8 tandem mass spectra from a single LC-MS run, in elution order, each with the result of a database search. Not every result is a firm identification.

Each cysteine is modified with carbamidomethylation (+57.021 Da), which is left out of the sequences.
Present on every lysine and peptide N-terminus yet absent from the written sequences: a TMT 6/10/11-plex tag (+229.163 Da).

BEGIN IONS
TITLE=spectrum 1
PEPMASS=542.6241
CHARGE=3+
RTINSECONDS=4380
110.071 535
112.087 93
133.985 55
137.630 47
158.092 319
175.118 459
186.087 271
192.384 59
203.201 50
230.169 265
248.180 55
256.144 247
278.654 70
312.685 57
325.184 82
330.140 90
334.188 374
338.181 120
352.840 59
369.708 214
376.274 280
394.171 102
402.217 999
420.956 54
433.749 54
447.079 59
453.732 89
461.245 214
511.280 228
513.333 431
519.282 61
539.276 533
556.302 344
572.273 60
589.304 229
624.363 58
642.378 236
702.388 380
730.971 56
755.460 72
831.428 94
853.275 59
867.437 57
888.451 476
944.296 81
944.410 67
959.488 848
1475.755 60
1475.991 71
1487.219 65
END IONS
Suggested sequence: unknown

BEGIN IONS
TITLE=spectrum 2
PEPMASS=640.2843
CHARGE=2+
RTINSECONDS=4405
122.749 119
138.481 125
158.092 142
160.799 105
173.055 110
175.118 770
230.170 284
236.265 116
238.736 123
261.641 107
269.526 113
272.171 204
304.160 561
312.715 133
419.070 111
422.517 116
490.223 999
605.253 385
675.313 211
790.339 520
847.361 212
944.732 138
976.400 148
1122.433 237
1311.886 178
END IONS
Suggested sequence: GSGEDDGEER [0.85]
Molecular formula: C46[13C]4H79N14[15N]O24
Marked peaks: 158.092 y(1)-NH3 | 173.055 DG internal | 175.118 y(1) | 230.170 cleaved tag | 304.160 y(2) | 490.223 y(4) | 605.253 y(5) | 675.313 b(5) | 790.339 b(6) | 847.361 b(7) | 976.400 b(8)

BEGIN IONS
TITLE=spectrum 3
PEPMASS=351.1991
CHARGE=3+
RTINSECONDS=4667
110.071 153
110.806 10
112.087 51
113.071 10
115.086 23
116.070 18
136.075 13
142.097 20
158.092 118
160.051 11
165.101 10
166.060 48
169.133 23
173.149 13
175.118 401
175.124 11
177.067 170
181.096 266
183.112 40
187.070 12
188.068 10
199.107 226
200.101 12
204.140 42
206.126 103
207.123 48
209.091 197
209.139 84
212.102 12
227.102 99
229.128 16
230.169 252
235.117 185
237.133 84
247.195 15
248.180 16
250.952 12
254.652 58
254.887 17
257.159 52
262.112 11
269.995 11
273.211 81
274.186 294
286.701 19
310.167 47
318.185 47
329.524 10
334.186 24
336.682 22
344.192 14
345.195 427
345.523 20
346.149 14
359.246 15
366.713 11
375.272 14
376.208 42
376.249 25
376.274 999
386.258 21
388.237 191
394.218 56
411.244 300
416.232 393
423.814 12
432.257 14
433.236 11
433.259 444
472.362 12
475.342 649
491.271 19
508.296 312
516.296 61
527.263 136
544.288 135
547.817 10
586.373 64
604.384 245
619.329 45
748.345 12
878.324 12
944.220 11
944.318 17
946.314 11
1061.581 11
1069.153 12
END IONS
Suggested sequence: DAQPHVR [0.95]
Molecular formula: C42[13C]4H75N14[15N]O13
Marked peaks: 110.071 imm. H | 112.087 imm. R-NH3 | 158.092 y(1)-NH3 | 175.118 y(1) | 206.126 y(3)++ | 230.169 cleaved tag | 254.652 y(4)++ | 257.159 y(2)-NH3 | 274.186 y(2) | 310.167 y(5)-NH3++ | 334.186 PHV internal | 345.195 b(1) | 345.523 p-NH3+++ | 388.237 a(2) | 394.218 y(3)-NH3 | 411.244 y(3) | 416.232 b(2) | 491.271 y(4)-NH3 | 508.296 y(4) | 516.296 a(3) | 527.263 b(3)-NH3 | 544.288 b(3) | 619.329 y(5)-NH3

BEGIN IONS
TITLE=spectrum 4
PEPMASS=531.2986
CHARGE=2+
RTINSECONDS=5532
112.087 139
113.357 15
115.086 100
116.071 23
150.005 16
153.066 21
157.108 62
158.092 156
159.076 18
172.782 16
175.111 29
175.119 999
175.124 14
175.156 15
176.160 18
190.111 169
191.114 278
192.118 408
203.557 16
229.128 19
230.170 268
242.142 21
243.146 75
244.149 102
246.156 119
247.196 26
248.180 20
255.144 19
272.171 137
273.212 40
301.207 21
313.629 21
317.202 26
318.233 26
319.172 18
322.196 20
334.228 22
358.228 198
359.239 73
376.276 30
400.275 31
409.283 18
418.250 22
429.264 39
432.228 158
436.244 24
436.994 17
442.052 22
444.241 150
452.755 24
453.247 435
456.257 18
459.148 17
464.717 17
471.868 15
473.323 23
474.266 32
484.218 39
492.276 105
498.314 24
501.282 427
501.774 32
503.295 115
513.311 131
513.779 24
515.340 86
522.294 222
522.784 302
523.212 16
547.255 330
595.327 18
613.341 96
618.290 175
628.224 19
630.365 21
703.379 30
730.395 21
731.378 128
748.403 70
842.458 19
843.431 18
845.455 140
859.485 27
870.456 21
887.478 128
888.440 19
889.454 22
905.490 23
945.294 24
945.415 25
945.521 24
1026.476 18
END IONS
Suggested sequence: SDDALRR [0.65]
Marked peaks: 112.087 imm. R-NH3 | 157.108 y(1)-H2O | 158.092 y(1)-NH3 | 175.119 y(1) | 230.170 cleaved tag | 317.202 b(1) | 432.228 b(2) | 444.241 b(6)++ | 456.257 DALR internal | 498.314 y(4)-NH3 | 515.340 y(4) | 522.294 p-H2O++ | 522.784 p-NH3++ | 547.255 b(3) | 613.341 y(5)-NH3 | 618.290 b(4) | 630.365 y(5) | 703.379 a(5) | 731.378 b(5) | 859.485 a(6) | 870.456 b(6)-NH3 | 887.478 b(6)

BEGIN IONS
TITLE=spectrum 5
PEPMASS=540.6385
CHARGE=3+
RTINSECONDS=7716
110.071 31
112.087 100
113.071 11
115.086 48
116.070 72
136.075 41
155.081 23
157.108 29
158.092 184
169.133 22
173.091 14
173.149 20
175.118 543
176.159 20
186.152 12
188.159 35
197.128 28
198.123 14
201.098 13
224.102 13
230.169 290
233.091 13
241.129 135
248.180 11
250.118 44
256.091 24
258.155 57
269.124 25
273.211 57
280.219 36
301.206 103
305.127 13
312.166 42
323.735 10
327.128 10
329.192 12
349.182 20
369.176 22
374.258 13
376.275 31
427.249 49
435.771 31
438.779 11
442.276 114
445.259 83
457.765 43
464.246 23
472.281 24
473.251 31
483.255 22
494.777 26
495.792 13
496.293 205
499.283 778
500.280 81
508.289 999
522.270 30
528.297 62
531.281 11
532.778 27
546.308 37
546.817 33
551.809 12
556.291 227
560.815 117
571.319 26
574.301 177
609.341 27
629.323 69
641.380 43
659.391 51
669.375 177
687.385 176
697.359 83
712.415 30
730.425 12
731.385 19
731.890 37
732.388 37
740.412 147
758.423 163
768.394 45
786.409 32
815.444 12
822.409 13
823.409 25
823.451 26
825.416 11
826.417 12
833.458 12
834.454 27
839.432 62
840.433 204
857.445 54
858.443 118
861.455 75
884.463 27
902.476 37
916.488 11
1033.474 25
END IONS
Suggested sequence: KSTTDEPVER [0.80]
Marked peaks: 112.087 imm. R-NH3 | 157.108 y(1)-H2O | 158.092 y(1)-NH3 | 175.118 y(1) | 230.169 cleaved tag | 438.779 b(4)++ | 483.255 y(4)-NH3 | 496.293 b(5)++ | 500.280 y(4) | 551.809 b(6)-H2O++ | 560.815 b(6)++ | 609.341 b(7)++ | 629.323 y(5) | 1033.474 y(9)

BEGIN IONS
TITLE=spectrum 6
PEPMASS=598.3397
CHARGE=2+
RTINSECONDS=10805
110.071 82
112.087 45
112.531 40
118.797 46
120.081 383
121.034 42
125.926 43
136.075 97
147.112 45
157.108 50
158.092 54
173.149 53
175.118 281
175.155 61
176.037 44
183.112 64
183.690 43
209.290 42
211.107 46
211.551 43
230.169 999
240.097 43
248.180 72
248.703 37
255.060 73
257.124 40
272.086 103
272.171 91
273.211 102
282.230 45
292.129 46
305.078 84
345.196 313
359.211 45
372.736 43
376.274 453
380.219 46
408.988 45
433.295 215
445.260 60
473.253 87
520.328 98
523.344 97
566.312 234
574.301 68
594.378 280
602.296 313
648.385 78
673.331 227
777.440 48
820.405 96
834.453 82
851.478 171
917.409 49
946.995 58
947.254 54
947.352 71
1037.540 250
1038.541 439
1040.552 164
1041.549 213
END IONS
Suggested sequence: not identified

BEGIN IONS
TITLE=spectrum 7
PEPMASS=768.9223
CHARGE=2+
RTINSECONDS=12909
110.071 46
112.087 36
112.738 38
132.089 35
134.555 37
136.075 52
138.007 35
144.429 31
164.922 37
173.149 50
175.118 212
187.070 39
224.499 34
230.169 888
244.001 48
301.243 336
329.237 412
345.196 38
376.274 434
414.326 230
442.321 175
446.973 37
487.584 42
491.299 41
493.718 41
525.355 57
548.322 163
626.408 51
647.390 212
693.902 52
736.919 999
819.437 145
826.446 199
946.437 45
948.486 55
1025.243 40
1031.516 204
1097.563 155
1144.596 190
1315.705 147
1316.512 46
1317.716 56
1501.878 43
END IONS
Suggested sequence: VIM[+15.9949]EGDVGDK [0.95]
Molecular formula: C60[13C]8H115N13[15N]2O22S
Marked peaks: 230.169 cleaved tag | 301.243 a(1) | 329.237 b(1) | 376.274 y(1) | 414.326 a(2) | 442.321 b(2) | 491.299 y(2) | 525.355 b(3)-CH4SO | 548.322 y(3) | 647.390 y(4) | 736.919 p-CH4SO++ | 819.437 y(6) | 826.446 b(6)-CH4SO | 948.486 y(7) | 1031.516 y(8)-CH4SO | 1097.563 b(9)-CH4SO | 1144.596 y(9)-CH4SO

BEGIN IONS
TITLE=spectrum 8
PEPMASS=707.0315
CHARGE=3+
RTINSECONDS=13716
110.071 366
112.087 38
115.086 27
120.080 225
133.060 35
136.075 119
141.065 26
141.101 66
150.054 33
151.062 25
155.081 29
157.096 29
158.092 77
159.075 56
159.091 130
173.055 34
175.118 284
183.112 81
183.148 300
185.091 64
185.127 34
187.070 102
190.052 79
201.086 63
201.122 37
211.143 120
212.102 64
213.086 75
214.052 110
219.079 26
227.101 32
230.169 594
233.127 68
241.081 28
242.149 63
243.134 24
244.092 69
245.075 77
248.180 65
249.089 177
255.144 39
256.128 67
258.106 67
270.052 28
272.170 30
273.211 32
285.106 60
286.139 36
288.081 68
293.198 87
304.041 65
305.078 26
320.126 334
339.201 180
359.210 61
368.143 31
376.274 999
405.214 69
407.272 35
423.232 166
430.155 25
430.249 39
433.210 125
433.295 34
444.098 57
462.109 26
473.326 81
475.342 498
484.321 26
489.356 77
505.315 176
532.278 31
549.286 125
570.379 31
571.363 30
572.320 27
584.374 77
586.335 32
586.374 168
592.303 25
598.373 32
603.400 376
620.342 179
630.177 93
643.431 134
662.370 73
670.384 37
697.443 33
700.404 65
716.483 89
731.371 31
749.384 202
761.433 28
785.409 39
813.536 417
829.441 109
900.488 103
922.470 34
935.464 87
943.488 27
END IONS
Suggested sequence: unassigned

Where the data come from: The sample under study is from Chlamydomonas reinhardtii. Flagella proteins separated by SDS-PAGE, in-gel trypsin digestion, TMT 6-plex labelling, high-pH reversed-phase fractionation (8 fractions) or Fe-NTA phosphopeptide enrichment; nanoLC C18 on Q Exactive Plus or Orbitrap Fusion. The sample: method: TMT 6-plex, Q Exactive Plus. Proteins were subjected to digestion with trypsin. For these spectra the fragmentation method was HCD.